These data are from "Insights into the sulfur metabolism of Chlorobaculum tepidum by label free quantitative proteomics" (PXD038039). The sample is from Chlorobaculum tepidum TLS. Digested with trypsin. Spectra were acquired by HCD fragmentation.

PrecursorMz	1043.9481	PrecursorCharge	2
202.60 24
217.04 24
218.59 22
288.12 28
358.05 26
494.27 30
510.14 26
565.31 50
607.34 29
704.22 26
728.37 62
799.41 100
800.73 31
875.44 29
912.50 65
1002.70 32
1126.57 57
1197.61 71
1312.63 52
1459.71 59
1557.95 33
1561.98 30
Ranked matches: {"FDDGEFDAM[+15.9949]MLAYAGVYR": 0.55, "FDDGEFDAMM[+15.9949]LAYAGVYR": 0.30}
Protein match: Porphobilinogen deaminase (hemC, Q8KCJ4)
Species: Chlorobaculum tepidum
Peak labels for the first candidate: {"y4": 494.27, "y5": 565.31, "y6": 728.37, "y7": 799.41, "y8": 912.50, "y10-CH4SO": 1126.57, "y11-CH4SO": 1197.61, "y12-CH4SO": 1312.63, "y13-CH4SO": 1459.71}